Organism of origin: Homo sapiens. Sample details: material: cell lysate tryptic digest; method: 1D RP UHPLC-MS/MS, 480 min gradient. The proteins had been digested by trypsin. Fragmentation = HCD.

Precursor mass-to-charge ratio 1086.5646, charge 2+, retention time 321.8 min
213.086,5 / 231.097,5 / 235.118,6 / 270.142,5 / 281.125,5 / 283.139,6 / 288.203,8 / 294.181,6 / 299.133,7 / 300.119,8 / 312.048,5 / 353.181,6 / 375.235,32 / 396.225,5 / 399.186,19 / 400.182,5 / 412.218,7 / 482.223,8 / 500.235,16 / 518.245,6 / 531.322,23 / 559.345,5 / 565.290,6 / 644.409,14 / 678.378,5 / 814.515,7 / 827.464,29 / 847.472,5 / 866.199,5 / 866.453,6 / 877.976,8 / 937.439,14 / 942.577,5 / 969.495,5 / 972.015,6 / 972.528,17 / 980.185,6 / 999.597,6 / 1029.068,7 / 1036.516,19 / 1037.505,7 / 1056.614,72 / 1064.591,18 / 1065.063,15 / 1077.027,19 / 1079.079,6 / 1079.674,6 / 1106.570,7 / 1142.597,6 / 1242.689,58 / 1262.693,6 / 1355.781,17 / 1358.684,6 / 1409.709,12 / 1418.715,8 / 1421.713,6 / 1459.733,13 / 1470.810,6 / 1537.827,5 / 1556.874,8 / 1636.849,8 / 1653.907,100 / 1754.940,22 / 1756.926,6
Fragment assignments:
y2 +IR 288.20
y3 +S 375.24
y5 +GV 531.32
y6 +L 644.41
y8 +GL 814.52
y9 +Q 942.58
y10 +G 999.60
y11 +G 1056.61
y12 +W 1242.69
y13 +L 1355.78
y15 +SN 1556.87
y16 +P 1653.91
y16^2 827.46
y17 +T 1754.94
y17^2 877.98
b2 +ET 231.10
b5 +SVT 518.25
y16-NH3 1636.85
b2-H2O 213.09
b3-H2O 300.12
b4-H2O 399.19
b5-H2O 500.24
internal PSN-H2O 281.13
internal PSN 299.13
internal TPSN 400.18
internal PSNL 412.22
ID: ETSVTPSNLWGGQGLLGVSIR via the M+1 peak, probable, 90%
PTMs: none
Elemental formula: C95H155N27O31
Theoretical neutral mass: 2170.1382 Da
Bond coverage: 14 of 20
Protein match: Golgi reassembly-stacking protein 2 (GORASP2, Q9H8Y8)
Residues: 81-101
Taxon: Homo sapiens
Observed mass: 2171.115 Da (M+1 peak)
Residues the ladder does not order: E1-T2, S3-V4, S7-N8, G14-L15, G17-V18, I20-R21